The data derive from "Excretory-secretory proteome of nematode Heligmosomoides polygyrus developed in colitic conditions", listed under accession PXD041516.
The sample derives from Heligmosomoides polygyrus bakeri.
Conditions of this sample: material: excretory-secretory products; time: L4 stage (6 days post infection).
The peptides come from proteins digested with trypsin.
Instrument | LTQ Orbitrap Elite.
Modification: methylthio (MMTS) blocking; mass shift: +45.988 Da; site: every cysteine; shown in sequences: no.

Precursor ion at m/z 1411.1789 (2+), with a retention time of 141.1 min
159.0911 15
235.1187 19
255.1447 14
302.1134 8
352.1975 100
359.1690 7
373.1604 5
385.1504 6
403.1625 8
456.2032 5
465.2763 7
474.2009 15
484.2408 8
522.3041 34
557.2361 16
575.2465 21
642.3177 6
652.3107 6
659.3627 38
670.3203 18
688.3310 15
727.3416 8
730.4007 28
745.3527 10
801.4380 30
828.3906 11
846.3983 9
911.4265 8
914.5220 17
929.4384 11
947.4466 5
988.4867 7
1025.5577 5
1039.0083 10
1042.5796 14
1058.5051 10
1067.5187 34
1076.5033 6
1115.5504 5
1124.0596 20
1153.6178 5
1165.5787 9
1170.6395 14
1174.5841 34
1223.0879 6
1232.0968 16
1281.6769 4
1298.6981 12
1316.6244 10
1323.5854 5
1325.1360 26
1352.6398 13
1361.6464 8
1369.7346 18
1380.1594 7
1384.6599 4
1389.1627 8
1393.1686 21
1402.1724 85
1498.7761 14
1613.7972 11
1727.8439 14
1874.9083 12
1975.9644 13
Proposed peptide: TAWDTLGTTFNDEAQQQLAAHGLPHV
P(correct): 99%
Modifications: none
Monoisotopic mass: 2820.3467 Da
Precursor mass error: -1.2 ppm
Fragment matches: W immonium = 159.0911, int(PH) = 235.1187, y2 = 255.1447, int(WD) = 302.1134, y3 = 352.1975, b3 = 359.1690, int(WDT-H2O) = 385.1504, int(WDT) = 403.1625, b4 = 474.2009, y5 = 522.3041, b5-H2O = 557.2361, b5 = 575.2465, y6 = 659.3627, b6-H2O = 670.3203, b6 = 688.3310, b7-H2O = 727.3416, y7 = 730.4007, b7 = 745.3527, y8 = 801.4380, b8-H2O = 828.3906, b8 = 846.3983, y9 = 914.5220, b9-H2O = 929.4384, b9 = 947.4466, y18++ = 988.4867, y10-NH3 = 1025.5577, y19++ = 1039.0083, y10 = 1042.5796, y20-H2O++ = 1058.5051, y20++ = 1067.5187, b10-H2O = 1076.5033, y21-NH3++ = 1115.5504, y21++ = 1124.0596, y11-NH3 = 1153.6178, y22-H2O++ = 1165.5787, y11 = 1170.6395, y22++ = 1174.5841, y23-H2O++ = 1223.0879, y23++ = 1232.0968, y12-NH3 = 1281.6769, y12 = 1298.6981, y24-NH3++ = 1316.6244, b12 = 1323.5854, y24++ = 1325.1360, b25++ = 1352.6398, y13 = 1369.7346, prec-H2O++ = 1402.1724, y14 = 1498.7761, y15 = 1613.7972, y16 = 1727.8439, y17 = 1874.9083, y18 = 1975.9644